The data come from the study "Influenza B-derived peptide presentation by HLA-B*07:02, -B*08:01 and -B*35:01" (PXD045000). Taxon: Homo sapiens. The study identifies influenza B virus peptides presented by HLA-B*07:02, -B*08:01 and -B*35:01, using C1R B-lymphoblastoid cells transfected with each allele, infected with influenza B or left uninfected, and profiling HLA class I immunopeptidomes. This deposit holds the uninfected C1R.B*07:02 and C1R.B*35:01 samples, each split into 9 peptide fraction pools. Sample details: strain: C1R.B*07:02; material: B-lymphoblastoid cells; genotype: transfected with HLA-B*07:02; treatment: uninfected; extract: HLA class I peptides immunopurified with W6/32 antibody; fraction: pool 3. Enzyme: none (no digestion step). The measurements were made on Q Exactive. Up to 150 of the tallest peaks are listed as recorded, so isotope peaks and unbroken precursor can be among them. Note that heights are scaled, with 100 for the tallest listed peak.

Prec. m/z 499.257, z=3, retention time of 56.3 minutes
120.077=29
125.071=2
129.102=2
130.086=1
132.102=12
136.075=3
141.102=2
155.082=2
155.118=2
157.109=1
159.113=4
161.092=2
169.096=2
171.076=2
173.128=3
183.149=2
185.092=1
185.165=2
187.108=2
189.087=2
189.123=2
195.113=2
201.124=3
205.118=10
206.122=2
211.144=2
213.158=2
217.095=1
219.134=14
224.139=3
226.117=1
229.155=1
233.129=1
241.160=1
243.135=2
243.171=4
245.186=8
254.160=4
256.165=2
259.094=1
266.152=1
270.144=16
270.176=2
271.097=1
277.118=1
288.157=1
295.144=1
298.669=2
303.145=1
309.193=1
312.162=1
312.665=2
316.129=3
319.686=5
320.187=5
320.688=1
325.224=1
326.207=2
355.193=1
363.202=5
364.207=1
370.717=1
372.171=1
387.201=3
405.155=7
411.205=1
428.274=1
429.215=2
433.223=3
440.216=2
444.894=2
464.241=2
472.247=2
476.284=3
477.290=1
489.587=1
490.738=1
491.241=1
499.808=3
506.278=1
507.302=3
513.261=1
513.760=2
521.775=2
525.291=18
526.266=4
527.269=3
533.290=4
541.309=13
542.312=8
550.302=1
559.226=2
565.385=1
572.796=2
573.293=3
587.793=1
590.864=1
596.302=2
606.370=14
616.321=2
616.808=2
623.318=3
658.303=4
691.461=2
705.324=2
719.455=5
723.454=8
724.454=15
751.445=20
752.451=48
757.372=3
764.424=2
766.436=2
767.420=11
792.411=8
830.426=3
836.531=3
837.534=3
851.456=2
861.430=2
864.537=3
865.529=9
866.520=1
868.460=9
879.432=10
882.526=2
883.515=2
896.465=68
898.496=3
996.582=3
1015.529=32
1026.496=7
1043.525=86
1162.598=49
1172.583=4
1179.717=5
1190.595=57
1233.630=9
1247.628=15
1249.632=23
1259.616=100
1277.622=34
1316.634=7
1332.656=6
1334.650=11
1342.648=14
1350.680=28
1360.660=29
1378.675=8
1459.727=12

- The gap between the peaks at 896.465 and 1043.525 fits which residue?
  The observed gap, 147.060, agrees with the residue mass of phenylalanine (F), 147.068.

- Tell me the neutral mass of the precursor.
  A neutral mass of 1494.749 Da follows from (m/z − 1.00728) × 3.

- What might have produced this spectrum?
  RPRDLEEFFSTV (99%)

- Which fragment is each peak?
    161.092 internal-ST-CO
  171.076 internal-ST-H2O
  189.087 internal-ST
  201.124 y2-H2O+
  219.134 y2+
  243.135 internal-LE
  254.160 b2+
  259.094 internal-EE
  277.118 internal-EF
  288.157 y3-H2O+
  295.144 internal-FF
  319.686 b5++
  440.216 b7-NH3++
  513.261 b8-H2O++
  513.760 b8-NH3++
  525.291 b4+
  767.420 b6+
  868.460 a7+
  879.432 b7-NH3+
  896.465 b7+
  1015.529 a8+
  1026.496 b8-NH3+
  1043.525 b8+
  1162.598 a9+
  1172.583 b9-H2O+
  1190.595 b9+
  1249.632 a10+
  1259.616 b10-H2O+
  1277.622 b10+
  1350.680 a11+
  1360.660 b11-H2O+
  1378.675 b11+

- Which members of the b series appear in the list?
  b2, b4, b5, b6, b7, b8, b9, b10 and b11.

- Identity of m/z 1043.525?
  m/z: 1043.525 | Ion: b8+ | Description: the first 8 residues (RPRDLEEF), charge 1+